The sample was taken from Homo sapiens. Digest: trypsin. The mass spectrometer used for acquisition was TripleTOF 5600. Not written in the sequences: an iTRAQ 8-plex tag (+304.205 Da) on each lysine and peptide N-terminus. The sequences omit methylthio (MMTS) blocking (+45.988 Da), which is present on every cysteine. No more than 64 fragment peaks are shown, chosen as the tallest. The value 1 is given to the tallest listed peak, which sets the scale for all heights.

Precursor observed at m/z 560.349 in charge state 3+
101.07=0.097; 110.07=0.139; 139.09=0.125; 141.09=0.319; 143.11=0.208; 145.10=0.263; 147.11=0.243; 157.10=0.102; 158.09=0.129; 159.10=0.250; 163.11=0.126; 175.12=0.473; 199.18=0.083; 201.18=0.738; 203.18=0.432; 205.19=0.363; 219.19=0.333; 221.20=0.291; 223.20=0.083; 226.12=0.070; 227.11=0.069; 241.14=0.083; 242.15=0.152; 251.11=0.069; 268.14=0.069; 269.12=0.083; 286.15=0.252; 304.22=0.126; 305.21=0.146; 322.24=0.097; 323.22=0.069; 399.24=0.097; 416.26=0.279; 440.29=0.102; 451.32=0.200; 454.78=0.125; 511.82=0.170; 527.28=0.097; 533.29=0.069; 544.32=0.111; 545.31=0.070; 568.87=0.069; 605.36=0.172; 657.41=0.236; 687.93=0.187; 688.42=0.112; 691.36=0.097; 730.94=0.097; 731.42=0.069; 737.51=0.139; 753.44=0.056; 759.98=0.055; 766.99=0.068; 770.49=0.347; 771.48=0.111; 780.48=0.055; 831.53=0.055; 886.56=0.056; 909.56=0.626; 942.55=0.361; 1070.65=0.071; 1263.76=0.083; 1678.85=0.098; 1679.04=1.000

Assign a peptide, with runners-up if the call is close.
KGDIIQLQR - almost certain

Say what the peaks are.
y1	175.12
y3	416.26
y4	544.32
y5	657.41
y6	770.49
y8	942.55
b1	737.51
b3	909.56
b4²⁺	511.82
b6	1263.76
y1-NH3	158.09
y2-NH3	286.15
y3-NH3	399.24
y4-NH3	527.28
parent	1679.04
Q immonium	101.07
intact tag	305.21

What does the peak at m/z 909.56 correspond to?
Ion b3 is the peak at m/z 909.56: the first 3 residues (KGD), charge 1+.

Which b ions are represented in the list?
b1, b3, b4 and b6.

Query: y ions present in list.
y1, y3, y4, y5, y6 and y8.

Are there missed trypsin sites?
The chain stayed uncut after K1, which makes 1.